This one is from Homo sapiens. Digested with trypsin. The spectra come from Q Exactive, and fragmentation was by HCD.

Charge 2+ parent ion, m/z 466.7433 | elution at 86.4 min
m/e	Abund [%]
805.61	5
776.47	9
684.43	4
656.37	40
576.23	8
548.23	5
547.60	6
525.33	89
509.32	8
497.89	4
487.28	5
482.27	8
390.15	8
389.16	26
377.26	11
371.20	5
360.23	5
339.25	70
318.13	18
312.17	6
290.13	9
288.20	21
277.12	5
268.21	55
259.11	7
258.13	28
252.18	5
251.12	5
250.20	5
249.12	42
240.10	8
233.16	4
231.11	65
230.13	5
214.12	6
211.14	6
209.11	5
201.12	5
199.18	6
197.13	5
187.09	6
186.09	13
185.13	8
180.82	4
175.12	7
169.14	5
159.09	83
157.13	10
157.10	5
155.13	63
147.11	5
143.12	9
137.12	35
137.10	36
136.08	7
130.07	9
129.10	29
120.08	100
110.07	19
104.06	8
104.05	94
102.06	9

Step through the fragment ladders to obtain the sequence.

The precursor, m/z 466.7433 with charge state 2+, has neutral mass 931.472 Da.

Series: y; read from: C-terminus; start: water plus a proton (19.018):
y1 155.13: +136.11 = K(+8.01)
y2 268.21: +113.08 = L/I
y3 339.25: +71.04 = A
y4 525.33: +186.08 = W
y5 656.37: +131.04 = M
Delta (MH+ - last y): 276.11 = tentatively E + F, order unknown

That gives <276.11>MWALK(+8); these steps do not settle the rest. Each L may be isoleucine.

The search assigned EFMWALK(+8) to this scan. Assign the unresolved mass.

276.11 Da is EF, whose residues add up to 276.111.
The peptide's calculated mass is 931.472 Da.

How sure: confident
Peak annotations:
102.06,a1
104.05,imm. M
120.08,imm. F
137.12,y1-18
155.13,y1
157.13,internal AL-28
159.09,imm. W
185.13,internal AL
249.12,a2
250.20,y2-18
258.13,internal WA
259.11,b2-18
268.21,y2
277.12,b2
290.13,internal MW-28
318.13,internal MW
339.25,y3
389.16,internal MWA
390.15,b3-18
525.33,y4
576.23,b4-18
656.37,y5